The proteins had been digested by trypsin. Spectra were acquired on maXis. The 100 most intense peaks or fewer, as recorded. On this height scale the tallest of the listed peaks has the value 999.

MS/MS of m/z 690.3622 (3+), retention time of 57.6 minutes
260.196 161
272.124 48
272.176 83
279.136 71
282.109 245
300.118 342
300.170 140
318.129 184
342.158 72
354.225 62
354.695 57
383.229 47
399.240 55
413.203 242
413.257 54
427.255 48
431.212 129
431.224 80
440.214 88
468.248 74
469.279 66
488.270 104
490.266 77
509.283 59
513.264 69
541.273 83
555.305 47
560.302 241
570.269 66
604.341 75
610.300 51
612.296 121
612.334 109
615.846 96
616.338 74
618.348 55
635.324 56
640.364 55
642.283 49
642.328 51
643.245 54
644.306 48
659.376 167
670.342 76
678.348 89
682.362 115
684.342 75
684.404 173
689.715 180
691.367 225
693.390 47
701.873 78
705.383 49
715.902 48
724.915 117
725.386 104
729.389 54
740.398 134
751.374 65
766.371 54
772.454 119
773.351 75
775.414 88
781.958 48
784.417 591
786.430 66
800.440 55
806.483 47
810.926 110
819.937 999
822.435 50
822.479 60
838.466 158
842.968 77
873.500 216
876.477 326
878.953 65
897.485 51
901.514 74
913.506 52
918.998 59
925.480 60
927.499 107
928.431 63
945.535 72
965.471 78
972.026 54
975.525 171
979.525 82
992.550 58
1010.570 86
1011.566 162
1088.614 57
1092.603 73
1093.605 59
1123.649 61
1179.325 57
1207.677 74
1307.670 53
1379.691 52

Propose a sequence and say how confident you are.
DTTLASVEELHTLVGGADIK
P(correct): 99%

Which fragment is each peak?
260.196 = y2, 300.118 = b3-H2O, 318.129 = b3, 413.203 = b4-H2O, 431.212 = b4, 560.302 = y6, 659.376 = y7, 670.342 = b7-H2O, 682.362 = y13-H2O^2, 772.454 = y8, 775.414 = y15-H2O^2, 784.417 = y15^2, 810.926 = y16-H2O^2, 819.937 = y16^2, 873.500 = y9, 876.477 = y17^2, 928.431 = b9-H2O, 992.550 = y10-H2O, 1123.649 = y11

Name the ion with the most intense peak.
The identity of the m/z 819.937 peak is y16^2: the last 16 residues (ASVEELHTLVGGADIK), charge 2+.

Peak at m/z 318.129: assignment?
The ion b3 gives the peak at m/z 318.129; it corresponds to the first 3 residues (DTT), charge 1+.